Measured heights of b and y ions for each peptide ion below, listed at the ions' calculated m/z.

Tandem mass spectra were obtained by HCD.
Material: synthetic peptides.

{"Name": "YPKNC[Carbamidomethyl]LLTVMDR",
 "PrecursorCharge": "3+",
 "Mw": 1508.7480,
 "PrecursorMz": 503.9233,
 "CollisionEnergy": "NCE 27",
 "MZ": [175.12, 260.63, 261.12, 290.15, 311.15, 332.15, 388.69, 421.19, 445.23, 495.76, 520.25, 621.30, 625.32, 663.29, 673.85, 734.39, 776.38, 847.47, 889.46, 990.51, 1121.54],
 "relInt": [120, 20, 30, 40, 30, 90, 140, 320, 30, 30, 340, 999, 50, 150, 180, 330, 210, 10, 60, 20, 20],
 "ion": ["y1", "y4²⁺", "b2", "y2", "y5²⁺", "b5²⁺", "b6²⁺", "y3", "b7²⁺", "b8²⁺", "y4", "y5", "y10²⁺", "b5", "y11²⁺", "y6", "b6", "y7", "b7", "b8", "y9"]}

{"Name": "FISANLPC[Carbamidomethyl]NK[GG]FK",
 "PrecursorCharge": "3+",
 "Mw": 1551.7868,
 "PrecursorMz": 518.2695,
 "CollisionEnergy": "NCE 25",
 "MZ": [147.11, 261.16, 294.18, 348.19, 419.23, 454.23, 510.77, 533.27, 536.32, 567.79, 603.31, 630.31, 646.36, 646.82, 650.36, 703.37, 810.39, 907.45, 1020.53, 1134.57],
 "relInt": [70, 170, 60, 20, 10, 420, 70, 130, 40, 60, 30, 20, 70, 559, 110, 100, 110, 999, 50, 20],
 "ion": ["y1", "b2", "y2", "b3", "b4", "y6²⁺", "y7²⁺", "b5", "y3", "y8²⁺", "y9²⁺", "b10²⁺", "b6", "y10²⁺", "y4", "y11²⁺", "y5", "y6", "y7", "y8"]}

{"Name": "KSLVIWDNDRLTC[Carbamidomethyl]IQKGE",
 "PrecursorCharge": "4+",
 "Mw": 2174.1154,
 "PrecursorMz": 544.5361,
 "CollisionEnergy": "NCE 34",
 "MZ": [148.06, 205.08, 216.13, 287.66, 329.22, 333.18, 364.23, 367.68, 428.29, 445.22, 461.24, 541.37, 545.59, 552.80, 574.32, 610.31, 614.33, 667.33, 670.87, 721.39, 724.84, 727.45, 801.41, 817.88, 835.40, 842.48, 874.43],
 "relInt": [943, 194, 97, 28, 180, 624, 42, 42, 999, 55, 333, 805, 28, 83, 125, 125, 69, 361, 55, 139, 596, 28, 55, 250, 14, 42, 42],
 "ion": ["y1", "y2", "b2", "y5²⁺", "b3", "y3", "b6²⁺", "y6²⁺", "b4", "y11³⁺", "y4", "b5", "y13³⁺", "y9²⁺", "y5", "y10²⁺", "b10²⁺", "y11²⁺", "b11²⁺", "b12²⁺", "y12²⁺", "b6", "b13²⁺", "y13²⁺", "y7", "b7", "y14²⁺"]}

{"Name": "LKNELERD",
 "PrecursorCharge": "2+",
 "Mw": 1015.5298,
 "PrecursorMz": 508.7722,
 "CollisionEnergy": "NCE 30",
 "MZ": [242.19, 290.15, 356.23, 419.19, 442.25, 452.23, 485.27, 532.27, 661.32, 775.36, 903.45],
 "relInt": [250, 40, 40, 40, 20, 500, 30, 110, 160, 999, 60],
 "ion": ["b2", "y2", "b3", "y3", "b7²⁺", "y7²⁺", "b4", "y4", "y5", "y6", "y7"]}